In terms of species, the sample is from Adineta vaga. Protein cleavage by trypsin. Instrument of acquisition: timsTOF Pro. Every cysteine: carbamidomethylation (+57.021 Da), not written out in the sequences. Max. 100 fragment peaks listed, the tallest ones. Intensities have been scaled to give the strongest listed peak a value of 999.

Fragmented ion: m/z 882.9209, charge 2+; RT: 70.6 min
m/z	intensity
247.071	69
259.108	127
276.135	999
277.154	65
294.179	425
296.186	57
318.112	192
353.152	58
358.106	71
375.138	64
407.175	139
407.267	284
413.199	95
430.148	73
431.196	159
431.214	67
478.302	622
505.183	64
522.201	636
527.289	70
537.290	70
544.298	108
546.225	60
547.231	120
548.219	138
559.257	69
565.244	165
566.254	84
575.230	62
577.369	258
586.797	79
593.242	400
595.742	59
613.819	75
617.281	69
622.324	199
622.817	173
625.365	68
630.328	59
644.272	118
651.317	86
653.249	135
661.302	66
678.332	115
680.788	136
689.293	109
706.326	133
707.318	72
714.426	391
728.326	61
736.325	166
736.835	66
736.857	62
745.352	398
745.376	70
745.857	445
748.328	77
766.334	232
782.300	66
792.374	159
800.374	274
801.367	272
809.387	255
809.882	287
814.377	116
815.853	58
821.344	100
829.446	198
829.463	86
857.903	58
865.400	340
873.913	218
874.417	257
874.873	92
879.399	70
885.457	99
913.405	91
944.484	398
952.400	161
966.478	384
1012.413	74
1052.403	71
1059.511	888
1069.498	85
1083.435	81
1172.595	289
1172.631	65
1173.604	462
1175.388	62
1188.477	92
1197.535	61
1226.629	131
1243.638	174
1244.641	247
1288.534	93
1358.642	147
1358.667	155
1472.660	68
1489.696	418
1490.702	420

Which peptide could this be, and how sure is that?
FQMDALDDDHVALFK (99%)

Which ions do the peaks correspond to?
276.14 -> b2, 1059.51 -> y9, 522.20 -> b4, 478.30 -> y4, 745.86 -> y13++ isotope, 294.18 -> y2, 1490.70 -> y13 isotope, 1489.70 -> y13, 593.24 -> b5, 745.35 -> y13++, 944.48 -> y8, 714.43 -> y6, 1172.60 -> y10, 809.88 -> y14++ isotope, 407.27 -> y3, 800.37 -> y14-H2O++, 801.37 -> b14-NH3++, 577.37 -> y5, 874.42 -> p-NH3++, 809.39 -> y14++, 1244.64 -> y11 isotope, 873.91 -> p-H2O++, 622.32 -> y11++, 318.11 -> internal-MDA, 1243.64 -> y11, 736.33 -> b13++, 565.24 -> a5, 431.20 -> internal-MDAL, 1358.67 -> y12, 407.18 -> b3, 706.33 -> b6, 1226.63 -> y11-NH3, 259.11 -> b2-NH3, 644.27 -> b11++, 678.33 -> a6, 689.29 -> b6-NH3, 821.34 -> b7, 1188.48 -> b10, 829.46 -> y7, 586.80 -> y10++, 1472.66 -> y13-NH3, 736.84 -> y13-NH3++, 277.15 -> y2-NH3, 505.18 -> b4-NH3, 575.23 -> b5-H2O

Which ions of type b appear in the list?
b2, b3, b4, b5, b6, b7, b10, b11 and b13.

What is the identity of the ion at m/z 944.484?
The peak at m/z 944.484 is the ion y8, which here means the last 8 residues (DDHVALFK), charge 1+.